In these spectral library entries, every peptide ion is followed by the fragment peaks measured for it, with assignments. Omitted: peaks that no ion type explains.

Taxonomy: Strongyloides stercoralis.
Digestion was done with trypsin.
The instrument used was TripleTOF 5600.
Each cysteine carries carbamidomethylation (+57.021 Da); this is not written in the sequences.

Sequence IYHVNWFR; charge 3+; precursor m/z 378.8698
110.072|11 <Imm-H>
120.080|4 <Imm-F>
136.077|6 <Imm-Y>
159.092|4 <Imm-W>
175.117|6 <y1>
209.139|10 <int. HV-CO>
214.119|3 <int. VN>
237.134|4 <int. HV>
249.161|3 <a2>
257.141|3 <b4++>
273.135|18 <int. YH-CO>
301.129|58 <int. YH>
305.157|3 <y2-NH3>
322.188|21 <y2>
414.211|11 <b3>
491.237|3 <y3-NH3>
502.747|7 <y7-NH3++>
508.274|19 <y3>
622.309|52 <y4>
627.315|2 <b5>
704.351|12 <y5-NH3>
721.379|100 <y5>
841.410|6 <y6-NH3>
858.441|35 <y6>
1021.504|99 <y7>
Posterior probability: 99%

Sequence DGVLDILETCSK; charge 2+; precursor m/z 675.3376
244.125|27 <a3>
272.126|94 <b3>
385.201|13 <b4>
394.172|23 <y3>
495.215|35 <y4>
500.244|17 <b5>
595.296|16 <b6-H2O>
613.311|23 <b6>
624.265|71 <y5>
737.349|100 <y6>
850.419|34 <y7>
965.445|58 <y8>
1060.551|12 <y9-H2O>
1078.545|13 <y9>
Posterior probability: 99%

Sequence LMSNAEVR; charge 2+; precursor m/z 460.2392
104.052|2 <Imm-M>
175.121|3 <y1>
202.084|2 <int. SN>
217.138|25 <a2>
245.132|12 <b2>
273.123|2 <int. SNA>
274.188|10 <y2>
332.165|2 <b3>
394.695|2 <y7-H2O++>
402.165|3 <int. SNAE>
403.228|2 <y3>
403.690|2 <y7++>
474.269|6 <y4>
571.281|2 <y5-NH3>
588.312|14 <y5>
657.324|3 <y6-H2O>
675.344|100 <y6>
745.364|2 <b7>
789.362|2 <y7-NH3>
806.385|30 <y7>
Posterior probability: 99%

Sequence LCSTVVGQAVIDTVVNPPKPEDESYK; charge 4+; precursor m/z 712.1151
136.078|13 <Imm-Y>
186.089|17 <int. GQ>
229.121|13 <int. ID>
316.154|12 <int. DTV>
397.208|15 <y3>
415.221|15 <int. DTVV>
448.189|14 <int. CSTV>
526.248|22 <y4>
543.266|22 <b5-H2O>
561.266|40 <b5>
642.337|22 <b6-H2O>
652.315|17 <y11++>
660.328|15 <b6>
701.836|14 <y12++>
717.368|24 <b7>
827.410|16 <b8-H2O>
845.422|32 <b8>
867.385|54 <y7>
898.454|19 <b9-H2O>
907.462|16 <y16-NH3++>
915.962|67 <y16++>
916.448|86 <b9>
965.503|41 <y17++>
1189.573|26 <y10>
1286.608|17 <y11-NH3>
1303.601|16 <y11>
1402.711|12 <y12>
1501.771|32 <y13>
1602.823|38 <y14>
1699.812|27 <y15-H2O>
1717.835|100 <y15>
2001.031|31 <y18>
Posterior probability: 99%